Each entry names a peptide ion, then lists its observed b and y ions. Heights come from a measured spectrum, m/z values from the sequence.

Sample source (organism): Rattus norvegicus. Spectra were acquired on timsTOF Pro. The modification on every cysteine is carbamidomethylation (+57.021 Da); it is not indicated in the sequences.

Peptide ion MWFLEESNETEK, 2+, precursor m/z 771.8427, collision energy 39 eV
318.127:100 [b2] 465.195:51 [b3] 506.246:57 [y4]
578.280:43 [b4] 620.289:33 [y5] 707.321:40 [y6]
707.322:64 [b5] 836.363:48 [y7] 836.365:15 [b6]
965.406:73 [y8] 1078.490:56 [y9] 1166.482:16 [b9]
1225.558:38 [y10] 1396.573:15 [b11] 1411.638:32 [y11]

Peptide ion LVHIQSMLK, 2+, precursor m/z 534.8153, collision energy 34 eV
350.219:37 [b3] 478.269:100 [y4] 591.361:69 [b5]
606.328:69 [y5] 678.393:40 [b6] 719.412:52 [y6]
809.434:52 [b7] 856.471:35 [y7] 955.539:67 [y8]

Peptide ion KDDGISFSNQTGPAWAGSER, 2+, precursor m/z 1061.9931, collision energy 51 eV
359.156:68 [b3] 519.252:100 [y5] 705.331:29 [y6]
776.369:85 [y7] 850.394:62 [b8] 930.443:62 [y9]
1031.490:38 [y10] 1092.496:24 [b10] 1193.543:68 [b11]
1507.692:46 [y14]

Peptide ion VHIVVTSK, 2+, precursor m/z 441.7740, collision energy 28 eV
234.145:18 [y2] 237.135:23 [b2] 335.193:30 [y3]
350.219:48 [b3] 434.261:24 [y4] 449.287:42 [b4]
533.329:55 [y5] 548.355:8 [b5] 646.413:100 [y6]
649.403:5 [b6] 736.435:11 [b7] 783.472:13 [y7]

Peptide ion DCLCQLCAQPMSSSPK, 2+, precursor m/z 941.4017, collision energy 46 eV
276.065:54 [b2] 389.149:52 [b3] 505.262:19 [y5]
549.180:48 [b4] 677.238:29 [b5] 733.355:100 [y7]
790.322:20 [b6] 861.413:38 [y8] 932.451:23 [y9]
950.353:31 [b7] 1021.390:5 [b8] 1092.481:23 [y10]
1149.449:13 [b9] 1205.565:26 [y11] 1333.624:27 [y12]

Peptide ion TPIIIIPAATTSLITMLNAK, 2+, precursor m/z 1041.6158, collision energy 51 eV
312.192:88 [b3] 425.276:59 [b4] 445.277:100 [y4]
538.360:54 [b5] 651.444:77 [b6] 1431.788:48 [y14]

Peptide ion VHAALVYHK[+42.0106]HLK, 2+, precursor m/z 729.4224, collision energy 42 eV
237.135:76 [b2] 260.197:11 [y2] 308.172:67 [b3]
379.209:73 [b4] 397.256:88 [y3] 492.293:78 [b5]
567.361:75 [y4] 591.361:46 [b6] 704.420:36 [y5]
754.425:49 [b7] 867.484:41 [y6] 891.484:54 [b8]
966.552:100 [y7] 1061.589:37 [b9] 1079.636:59 [y8]
1150.673:71 [y9] 1198.648:54 [b10] 1221.710:52 [y10]

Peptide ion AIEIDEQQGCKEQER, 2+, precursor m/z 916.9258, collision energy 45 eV
304.162:72 [y2] 314.171:85 [b3] 427.255:80 [b4]
432.220:100 [y3] 849.388:37 [y6] 906.410:76 [y7]
927.442:76 [b8] 1034.468:53 [y8] 1162.527:28 [y9]
1406.596:11 [y11] 1519.681:40 [y12]